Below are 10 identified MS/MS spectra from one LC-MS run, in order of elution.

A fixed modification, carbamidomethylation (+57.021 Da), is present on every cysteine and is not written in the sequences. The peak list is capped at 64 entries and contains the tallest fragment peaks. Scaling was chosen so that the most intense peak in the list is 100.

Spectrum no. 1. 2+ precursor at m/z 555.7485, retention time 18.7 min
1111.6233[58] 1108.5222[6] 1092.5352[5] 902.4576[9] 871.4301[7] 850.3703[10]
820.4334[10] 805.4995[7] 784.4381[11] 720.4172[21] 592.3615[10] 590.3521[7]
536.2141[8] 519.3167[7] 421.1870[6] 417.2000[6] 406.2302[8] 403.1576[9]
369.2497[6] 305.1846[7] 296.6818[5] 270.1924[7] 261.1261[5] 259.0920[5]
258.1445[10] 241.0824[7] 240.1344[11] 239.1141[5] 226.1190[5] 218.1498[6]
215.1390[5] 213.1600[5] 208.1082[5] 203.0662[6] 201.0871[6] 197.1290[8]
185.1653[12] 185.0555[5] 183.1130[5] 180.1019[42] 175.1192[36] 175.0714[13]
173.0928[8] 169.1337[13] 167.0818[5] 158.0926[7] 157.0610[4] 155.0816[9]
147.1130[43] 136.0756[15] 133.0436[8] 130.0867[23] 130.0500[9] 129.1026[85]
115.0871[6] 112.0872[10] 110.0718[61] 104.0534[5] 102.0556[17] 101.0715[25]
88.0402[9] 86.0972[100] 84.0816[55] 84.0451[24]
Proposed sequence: LM[Oxidation]SNLDCNK
Assignment confidence: 0.98
Close rivals: nothing close
Molecular formula: C43H75N13O17S2
Theoretical neutral mass: 1109.4845 Da
Precursor mass error: -1.9 ppm
Order not shown by the fragments: L1-M2, S3-L5, C7-N8
Ion assignments: 84.0816 K-NH3 immonium, 86.0972 L/I immonium, 88.0402 D immonium, 104.0534 M immonium, 129.1026 y1-H2O, 130.0867 y1-NH3, 133.0436 C(cam) immonium, 147.1130 y1, 197.1290 b2-CH4SO, 261.1261 b2, 421.1870 y3, 536.2141 y4, 850.3703 y7
Another precursor seems to contribute: DSQEEEKTEALTSAK [z=3] - 203.0662 b2, 218.1498 y2, 305.1846 y3, 406.2302 y4, 519.3167 y5, 590.3521 y6

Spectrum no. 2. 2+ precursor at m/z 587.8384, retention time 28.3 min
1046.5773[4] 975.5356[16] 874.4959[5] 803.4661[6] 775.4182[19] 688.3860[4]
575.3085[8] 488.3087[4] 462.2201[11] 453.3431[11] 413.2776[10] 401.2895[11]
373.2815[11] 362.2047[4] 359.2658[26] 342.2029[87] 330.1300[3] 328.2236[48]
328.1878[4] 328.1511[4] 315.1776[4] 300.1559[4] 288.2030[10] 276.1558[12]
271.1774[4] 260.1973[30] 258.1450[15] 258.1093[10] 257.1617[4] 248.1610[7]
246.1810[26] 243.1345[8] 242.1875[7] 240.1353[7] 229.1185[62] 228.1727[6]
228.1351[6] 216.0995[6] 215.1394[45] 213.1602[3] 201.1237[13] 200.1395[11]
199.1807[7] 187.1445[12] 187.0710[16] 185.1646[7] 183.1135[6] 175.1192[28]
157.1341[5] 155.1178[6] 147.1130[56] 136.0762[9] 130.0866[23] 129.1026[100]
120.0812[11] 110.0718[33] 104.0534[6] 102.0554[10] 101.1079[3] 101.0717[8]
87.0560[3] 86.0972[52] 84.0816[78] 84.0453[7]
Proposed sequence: KATVSLLGEEK
Assignment confidence: 0.99
Close rivals: nothing close
Molecular formula: C51H91N13O18
Theoretical neutral mass: 1173.6605 Da
Precursor mass error: +1.5 ppm
Order not shown by the fragments: G8-E9
Ion assignments: 84.0453 E-H2O immonium, 84.0816 K-NH3 immonium, 86.0972 L/I immonium, 101.1079 a1, 102.0554 E immonium, 129.1026 y1-H2O, 130.0866 y1-NH3, 147.1130 y1, 183.1135 b2-NH3, 200.1395 b2, 258.1450 y2-H2O, 276.1558 y2, 300.1559 int LGE, 413.2776 int VSLL, 462.2201 y4, 575.3085 y5, 688.3860 y6, 775.4182 y7, 874.4959 y8, 975.5356 y9, 1046.5773 y10

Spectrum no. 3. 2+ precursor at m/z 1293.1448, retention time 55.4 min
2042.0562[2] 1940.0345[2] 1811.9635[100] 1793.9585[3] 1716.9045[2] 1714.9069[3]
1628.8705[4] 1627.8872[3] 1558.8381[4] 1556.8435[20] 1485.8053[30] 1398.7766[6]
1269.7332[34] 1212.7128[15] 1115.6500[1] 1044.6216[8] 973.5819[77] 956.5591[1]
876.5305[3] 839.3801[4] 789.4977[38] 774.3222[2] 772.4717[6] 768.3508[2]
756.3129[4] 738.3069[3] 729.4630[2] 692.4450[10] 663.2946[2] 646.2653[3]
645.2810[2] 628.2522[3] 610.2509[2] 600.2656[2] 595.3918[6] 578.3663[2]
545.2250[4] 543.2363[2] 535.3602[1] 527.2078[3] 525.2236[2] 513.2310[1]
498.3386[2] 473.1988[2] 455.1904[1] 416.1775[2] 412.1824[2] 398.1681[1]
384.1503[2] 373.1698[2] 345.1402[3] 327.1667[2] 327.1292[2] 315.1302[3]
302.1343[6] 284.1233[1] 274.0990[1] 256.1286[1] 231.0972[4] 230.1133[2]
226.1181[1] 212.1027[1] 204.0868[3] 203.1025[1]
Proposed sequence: TEAAGDTQPSAASEGPAAPSPPPPLLR
Assignment confidence: 0.99
Close rivals: nothing close
Molecular formula: C111H177N31O40
Theoretical neutral mass: 2584.2769 Da
Precursor mass error: -0.7 ppm
Order not shown by the fragments: T1-E2, G5-D6, P24-R27
Ion assignments: 203.1025 a2, 212.1027 int TQ-H2O, 226.1181 int QP, 230.1133 int TQ, 231.0972 b2, 256.1286 int PSA, 284.1233 b3-H2O, 302.1343 b3, 315.1302 int AAGD, 327.1292 int DTQ-H2O, 327.1667 int TQP, 345.1402 int DTQ, 373.1698 b4, 412.1824 b5-H2O, 498.3386 y4, 527.2078 b6-H2O, 545.2250 b6, 578.3663 y5-NH3, 595.3918 y5, 628.2522 b7-H2O, 646.2653 b7, 692.4450 y6, 756.3129 b8-H2O, 772.4717 y7-NH3, 774.3222 b8, 789.4977 y7, 876.5305 y8, 956.5591 y9-NH3, 973.5819 y9, 1044.6216 y10, 1115.6500 y11, 1212.7128 y12, 1269.7332 y13, 1398.7766 y14, 1485.8053 y15, 1556.8435 y16, 1627.8872 y17, 1714.9069 y18, 1793.9585 y19-H2O, 1811.9635 y19, 1940.0345 y20

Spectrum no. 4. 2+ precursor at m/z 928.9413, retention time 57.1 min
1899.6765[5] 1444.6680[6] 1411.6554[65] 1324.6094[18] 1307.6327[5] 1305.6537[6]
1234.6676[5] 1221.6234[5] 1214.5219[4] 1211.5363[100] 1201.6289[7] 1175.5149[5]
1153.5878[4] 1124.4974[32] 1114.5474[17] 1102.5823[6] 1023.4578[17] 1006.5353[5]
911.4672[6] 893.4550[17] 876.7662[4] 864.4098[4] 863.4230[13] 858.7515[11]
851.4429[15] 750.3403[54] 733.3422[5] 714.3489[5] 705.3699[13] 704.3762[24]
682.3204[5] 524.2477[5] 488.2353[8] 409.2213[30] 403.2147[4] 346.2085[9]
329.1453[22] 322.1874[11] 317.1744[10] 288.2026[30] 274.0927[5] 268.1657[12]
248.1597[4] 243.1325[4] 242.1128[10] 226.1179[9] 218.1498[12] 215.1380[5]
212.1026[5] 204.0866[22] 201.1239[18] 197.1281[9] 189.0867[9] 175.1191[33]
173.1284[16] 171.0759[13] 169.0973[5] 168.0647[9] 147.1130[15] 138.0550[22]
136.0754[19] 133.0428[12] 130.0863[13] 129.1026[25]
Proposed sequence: TSASVSLSTCLPEDYAR
Assignment confidence: 0.99
Close rivals: nothing close
Molecular formula: C77H125N21O30S
Theoretical neutral mass: 1855.8622 Da
Precursor mass error: +3.2 ppm
Order not shown by the fragments: T1-S2, A3-V5, P12-E13, Y15-A16
Ion assignments: 133.0428 C(cam) immonium, 136.0754 Y immonium, 171.0759 b2-H2O, 173.1284 int SL-CO, 175.1191 y1, 189.0867 b2, 201.1239 int SL, 242.1128 b3-H2O, 329.1453 b4-H2O, 409.2213 y3, 524.2477 y4, 750.3403 y6, 863.4230 y7, 1023.4578 y8, 1124.4974 y9, 1211.5363 y10, 1324.6094 y11, 1411.6554 y12

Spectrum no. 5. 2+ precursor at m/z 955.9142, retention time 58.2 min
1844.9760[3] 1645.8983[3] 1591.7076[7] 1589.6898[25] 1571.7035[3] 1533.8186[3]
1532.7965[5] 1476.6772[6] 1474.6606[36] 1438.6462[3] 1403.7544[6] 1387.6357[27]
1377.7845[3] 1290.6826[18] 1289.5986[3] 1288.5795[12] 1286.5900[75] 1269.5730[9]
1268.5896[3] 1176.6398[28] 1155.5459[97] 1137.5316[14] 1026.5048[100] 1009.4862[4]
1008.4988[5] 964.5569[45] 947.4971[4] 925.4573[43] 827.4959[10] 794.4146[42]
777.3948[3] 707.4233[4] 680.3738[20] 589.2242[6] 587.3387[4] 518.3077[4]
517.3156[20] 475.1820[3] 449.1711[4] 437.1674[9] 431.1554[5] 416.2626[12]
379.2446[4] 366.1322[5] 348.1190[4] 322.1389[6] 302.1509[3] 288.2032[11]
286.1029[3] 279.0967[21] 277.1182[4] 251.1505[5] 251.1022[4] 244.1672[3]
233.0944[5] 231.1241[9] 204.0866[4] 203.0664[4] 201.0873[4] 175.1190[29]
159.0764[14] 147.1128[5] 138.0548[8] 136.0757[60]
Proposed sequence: SAYDSTMETMNYTQIR
Assignment confidence: 0.99
Close rivals: nothing close
Molecular formula: C79H123N21O30S2
Theoretical neutral mass: 1909.8186 Da
Precursor mass error: -2.5 ppm
Order not shown by the fragments: S1-A2, Y12-T13
Ion assignments: 136.0757 Y immonium, 159.0764 b2, 175.1190 y1, 203.0664 int DS, 233.0944 int TM, 251.1022 int YD-CO, 279.0967 int YD, 288.2032 y2, 322.1389 b3, 348.1190 int YDS-H2O, 366.1322 int YDS, 416.2626 y3, 437.1674 b4, 449.1711 int STME, 680.3738 y5, 777.3948 y6-NH3, 794.4146 y6, 925.4573 y7, 1008.4988 y8-H2O, 1009.4862 y8-NH3, 1026.5048 y8, 1137.5316 y9-H2O, 1155.5459 y9, 1286.5900 y10, 1387.6357 y11, 1474.6606 y12, 1589.6898 y13

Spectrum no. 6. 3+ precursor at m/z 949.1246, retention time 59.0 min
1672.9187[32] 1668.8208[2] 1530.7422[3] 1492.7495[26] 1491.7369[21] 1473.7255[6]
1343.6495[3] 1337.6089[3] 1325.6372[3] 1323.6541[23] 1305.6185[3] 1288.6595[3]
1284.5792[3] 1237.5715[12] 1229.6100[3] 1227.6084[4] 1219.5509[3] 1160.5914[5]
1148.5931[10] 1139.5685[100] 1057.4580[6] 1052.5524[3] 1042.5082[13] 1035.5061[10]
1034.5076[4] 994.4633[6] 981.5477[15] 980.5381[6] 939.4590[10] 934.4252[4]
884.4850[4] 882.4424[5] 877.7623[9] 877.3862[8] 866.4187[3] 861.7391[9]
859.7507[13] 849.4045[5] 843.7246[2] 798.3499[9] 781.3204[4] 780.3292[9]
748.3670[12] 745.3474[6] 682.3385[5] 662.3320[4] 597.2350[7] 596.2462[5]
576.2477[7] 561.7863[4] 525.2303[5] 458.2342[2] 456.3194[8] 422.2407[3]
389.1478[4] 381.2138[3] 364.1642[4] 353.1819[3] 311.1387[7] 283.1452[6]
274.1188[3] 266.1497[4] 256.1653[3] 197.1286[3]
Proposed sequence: QPSWDPSPVSSSVPAPSPPSITADSHSK
Assignment confidence: 0.90
Close rivals: nothing close
Molecular formula: C124H189N33O44
Theoretical neutral mass: 2844.3566 Da
Precursor mass error: -1.6 ppm
Order not shown by the fragments: Q1-S7, P8-V9, S10-V13, P14-A15, P16-S17, P19-I21, T22-D24, S25-K28
Ion assignments: 197.1286 int PV, 266.1497 int PAP, 274.1188 int SW, 353.1819 int PAPS, 381.2138 int PSPV, 389.1478 int SWD, 458.2342 y4, 596.2462 b5-H2O, 597.2350 b5-NH3, 662.3320 y13²⁺, 745.3474 y7, 780.3292 b7-H2O, 781.3204 b7-NH3, 798.3499 b7, 877.3862 b8-H2O, 994.4633 b9, 1042.5082 y10, 1139.5685 y11, 1323.6541 y13, 1337.6089 b13-NH3, 1473.7255 y15-H2O, 1491.7369 y15, 1492.7495 y15 isotope

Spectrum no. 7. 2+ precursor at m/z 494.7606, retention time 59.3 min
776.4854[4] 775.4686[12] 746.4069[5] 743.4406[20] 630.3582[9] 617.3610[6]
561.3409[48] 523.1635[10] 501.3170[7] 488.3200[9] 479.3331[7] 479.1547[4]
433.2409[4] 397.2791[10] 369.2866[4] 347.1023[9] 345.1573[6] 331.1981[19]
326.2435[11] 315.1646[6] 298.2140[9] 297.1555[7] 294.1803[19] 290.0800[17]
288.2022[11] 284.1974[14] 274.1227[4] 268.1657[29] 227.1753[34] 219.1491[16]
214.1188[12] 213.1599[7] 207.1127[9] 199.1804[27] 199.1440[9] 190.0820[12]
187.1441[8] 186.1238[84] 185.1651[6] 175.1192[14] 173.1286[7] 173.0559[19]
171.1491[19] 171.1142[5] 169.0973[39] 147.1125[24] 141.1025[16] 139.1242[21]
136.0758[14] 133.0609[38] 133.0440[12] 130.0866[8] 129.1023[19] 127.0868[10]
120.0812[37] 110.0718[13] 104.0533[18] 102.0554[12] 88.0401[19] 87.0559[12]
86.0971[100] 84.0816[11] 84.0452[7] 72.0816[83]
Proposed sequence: ILVALCEGN
Assignment confidence: 0.99
Close rivals: nothing close
Molecular formula: C42H73N11O14S
Theoretical neutral mass: 987.5059 Da
Precursor mass error: +0.7 ppm
Order not shown by the fragments: C6-E7
Ion assignments: 72.0816 V immonium, 84.0452 E-H2O immonium, 86.0971 L/I immonium, 87.0559 N immonium, 102.0554 E immonium, 133.0440 C(cam) immonium, 133.0609 y1, 173.0559 y2-NH3, 190.0820 y2, 199.1804 a2, 227.1753 b2, 284.1974 int LVA, 326.2435 b3, 345.1573 int ALC, 347.1023 int CEG, 369.2866 a4, 397.2791 b4, 479.1547 y4

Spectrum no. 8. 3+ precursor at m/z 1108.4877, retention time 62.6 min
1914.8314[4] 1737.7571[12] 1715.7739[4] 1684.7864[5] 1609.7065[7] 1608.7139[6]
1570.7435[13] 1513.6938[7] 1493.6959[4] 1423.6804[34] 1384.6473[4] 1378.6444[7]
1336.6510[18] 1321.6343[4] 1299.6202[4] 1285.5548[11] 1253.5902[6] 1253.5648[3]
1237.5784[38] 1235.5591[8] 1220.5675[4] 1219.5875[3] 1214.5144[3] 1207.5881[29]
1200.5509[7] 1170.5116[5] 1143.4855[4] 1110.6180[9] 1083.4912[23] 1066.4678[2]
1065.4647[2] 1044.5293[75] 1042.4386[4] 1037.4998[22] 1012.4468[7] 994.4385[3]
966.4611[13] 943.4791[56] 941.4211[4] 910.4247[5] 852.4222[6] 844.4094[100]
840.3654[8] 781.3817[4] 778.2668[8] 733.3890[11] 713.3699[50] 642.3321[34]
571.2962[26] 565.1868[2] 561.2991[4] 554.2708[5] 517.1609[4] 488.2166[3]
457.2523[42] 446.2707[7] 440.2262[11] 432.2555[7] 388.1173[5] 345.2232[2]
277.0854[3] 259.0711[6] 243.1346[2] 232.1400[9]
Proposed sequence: SDPSGTCSLHTAASTLEDDGNYTVMAANPQGR
Assignment confidence: 0.99
Close rivals: nothing close
Molecular formula: C134H211N41O54S2
Theoretical neutral mass: 3322.4466 Da
Precursor mass error: -1.6 ppm
Order not shown by the fragments: S1-H10, S14-L16, P29-Q30, G31-R32
Ion assignments: 232.1400 y2, 243.1346 int LE, 440.2262 y4-NH3, 457.2523 y4, 554.2708 y5-NH3, 571.2962 y5, 642.3321 y6, 713.3699 y7, 844.4094 y8, 943.4791 y9, 1042.4386 b10, 1044.5293 y10, 1143.4855 b11, 1207.5881 y11, 1214.5144 b12, 1285.5548 b13, 1321.6343 y12, 1378.6444 y13, 1493.6959 y14, 1608.7139 y15, 1609.7065 y31-H2O²⁺, 1715.7739 b17, 1737.7571 y16

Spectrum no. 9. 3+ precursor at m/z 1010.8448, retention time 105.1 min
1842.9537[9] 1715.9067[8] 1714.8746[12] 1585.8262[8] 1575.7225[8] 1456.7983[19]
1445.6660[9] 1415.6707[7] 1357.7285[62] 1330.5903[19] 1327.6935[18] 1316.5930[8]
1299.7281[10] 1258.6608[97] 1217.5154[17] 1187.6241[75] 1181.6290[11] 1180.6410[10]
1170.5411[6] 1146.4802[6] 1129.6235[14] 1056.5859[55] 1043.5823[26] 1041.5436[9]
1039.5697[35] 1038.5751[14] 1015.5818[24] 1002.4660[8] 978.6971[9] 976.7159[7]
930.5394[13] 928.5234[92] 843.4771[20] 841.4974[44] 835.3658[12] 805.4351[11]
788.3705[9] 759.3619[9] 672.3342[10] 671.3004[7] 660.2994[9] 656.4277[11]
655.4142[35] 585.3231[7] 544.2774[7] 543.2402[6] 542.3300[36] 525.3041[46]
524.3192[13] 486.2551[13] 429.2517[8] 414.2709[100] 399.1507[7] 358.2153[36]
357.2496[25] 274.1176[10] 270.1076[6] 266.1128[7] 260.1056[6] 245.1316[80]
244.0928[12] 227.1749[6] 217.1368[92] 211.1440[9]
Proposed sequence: MLLADQDQSWKEEVVAMQSWLQGPLK
Assignment confidence: 0.99
Close rivals: nothing close
Molecular formula: C135H212N34O41S2
Theoretical neutral mass: 3029.4991 Da
Precursor mass error: +4.5 ppm
Order not shown by the fragments: M1-L2, D7-S9, W10-K11, P24-K26
Ion assignments: 211.1440 int PL, 217.1368 a2, 227.1749 int LL, 244.0928 int DQ, 245.1316 b2, 260.1056 int MQ, 274.1176 int SW, 357.2496 y3, 358.2153 b3, 414.2709 y4, 429.2517 b4, 486.2551 int KEEV, 525.3041 y5-NH3, 542.3300 y5, 544.2774 b5, 655.4142 y6, 672.3342 b6, 841.4974 y7, 928.5234 y8, 1002.4660 b9, 1038.5751 y9-H2O, 1056.5859 y9, 1187.6241 y10, 1258.6608 y11, 1357.7285 y12, 1445.6660 b12, 1456.7983 y13, 1585.8262 y14, 1714.8746 y15
Another precursor seems to contribute: AFADAMEVIPSTLAENAGLNPISTVTELR [z=3] - 805.4351 y7, 835.3658 b8, 1015.5818 y9, 1129.6235 y10, 1299.7281 y12

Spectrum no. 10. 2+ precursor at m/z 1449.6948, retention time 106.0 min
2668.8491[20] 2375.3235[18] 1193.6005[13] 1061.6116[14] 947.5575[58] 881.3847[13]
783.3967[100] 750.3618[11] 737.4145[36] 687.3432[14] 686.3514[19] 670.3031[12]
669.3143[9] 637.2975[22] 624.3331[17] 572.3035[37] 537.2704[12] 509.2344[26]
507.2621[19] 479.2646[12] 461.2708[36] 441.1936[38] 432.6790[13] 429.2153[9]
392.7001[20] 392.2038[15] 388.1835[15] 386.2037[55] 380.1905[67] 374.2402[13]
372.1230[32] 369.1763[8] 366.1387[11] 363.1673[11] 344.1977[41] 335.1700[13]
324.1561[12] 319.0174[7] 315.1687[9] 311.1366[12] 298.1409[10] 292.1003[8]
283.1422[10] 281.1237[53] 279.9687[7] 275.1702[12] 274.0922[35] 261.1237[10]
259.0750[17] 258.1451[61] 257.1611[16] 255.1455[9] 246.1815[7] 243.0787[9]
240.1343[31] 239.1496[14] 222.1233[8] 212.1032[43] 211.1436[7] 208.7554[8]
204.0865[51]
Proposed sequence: ESYPVFYLFQDGDFENPILYSGAVK
Assignment confidence: 0.90
Close rivals: nothing close
Molecular formula: C138H192N28O41
Theoretical neutral mass: 2897.3800 Da
Precursor mass error: -1.7 ppm
Order not shown by the fragments: E1-E15, P17-I18, G22-A23, V24-K25
Ion assignments: 246.1815 y2, 374.2402 y4, 461.2708 y5, 624.3331 y6, 737.4145 y7, 947.5575 y9, 1061.6116 y10

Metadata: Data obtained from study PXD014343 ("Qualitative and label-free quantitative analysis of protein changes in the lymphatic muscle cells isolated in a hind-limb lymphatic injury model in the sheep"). The specimen is from Ovis aries. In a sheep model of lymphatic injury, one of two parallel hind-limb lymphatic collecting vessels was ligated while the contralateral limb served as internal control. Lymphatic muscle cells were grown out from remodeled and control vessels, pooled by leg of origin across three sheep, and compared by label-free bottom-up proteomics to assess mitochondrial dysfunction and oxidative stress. Primary lymphatic muscle cells (passages 5-7) lysed in 8 M urea/2% SDS/ammonium bicarbonate, sonicated, reduced, alkylated, trypsin digested; label-free LC-MS/MS on Q Exactive Plus (spectral counting and MS1 area). Digestion enzyme: trypsin.